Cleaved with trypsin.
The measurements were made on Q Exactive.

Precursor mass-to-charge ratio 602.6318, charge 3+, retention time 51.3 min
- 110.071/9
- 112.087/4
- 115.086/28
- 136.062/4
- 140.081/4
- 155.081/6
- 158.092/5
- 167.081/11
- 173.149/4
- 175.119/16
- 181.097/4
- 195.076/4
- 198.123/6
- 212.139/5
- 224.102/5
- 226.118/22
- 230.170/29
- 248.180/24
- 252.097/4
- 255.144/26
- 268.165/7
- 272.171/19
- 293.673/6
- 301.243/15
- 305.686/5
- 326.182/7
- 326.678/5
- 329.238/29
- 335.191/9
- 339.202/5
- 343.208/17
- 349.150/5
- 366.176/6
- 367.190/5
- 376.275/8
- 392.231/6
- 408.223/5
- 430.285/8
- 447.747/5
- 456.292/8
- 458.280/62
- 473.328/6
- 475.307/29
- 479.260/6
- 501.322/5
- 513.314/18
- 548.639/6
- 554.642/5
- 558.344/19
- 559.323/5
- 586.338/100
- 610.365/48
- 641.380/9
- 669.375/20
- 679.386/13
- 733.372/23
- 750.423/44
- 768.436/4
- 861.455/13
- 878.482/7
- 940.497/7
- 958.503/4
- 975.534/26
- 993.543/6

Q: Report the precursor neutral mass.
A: From (m/z − 1.00728) × 3 we get 1804.874 Da.

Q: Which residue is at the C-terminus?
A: The residue is arginine (R).

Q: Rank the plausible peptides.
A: [TMT6plex]-VEQM[Oxidation]PQAS[Phospho]PGLAPR (very high, 99%)

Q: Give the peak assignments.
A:
- immonium R-NH3, 112.09
- internal PG, 155.08
- y1-NH3, 158.09
- y1, 175.12
- internal PQ-CO, 198.12
- internal PQ, 226.12
- tag ion, 230.17
- y2-NH3, 255.14
- internal PGL, 268.17
- y2, 272.17
- a1, 301.24
- y6 2+, 305.69
- y3-NH3, 326.18
- b1, 329.24
- internal PGLA, 339.20
- y3, 343.21
- a2, 430.29
- y4, 456.29
- b2, 458.28
- y5, 513.31
- a3, 558.34
- b3, 586.34
- y6, 610.37
- b4-CH4SO, 669.38
- y7-H3PO4, 679.39
- b4, 733.37
- y8-H3PO4, 750.42
- y9-H3PO4, 878.48
- y10-H3PO4, 975.53

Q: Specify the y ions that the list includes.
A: y1, y2, y3, y4, y5 and y6.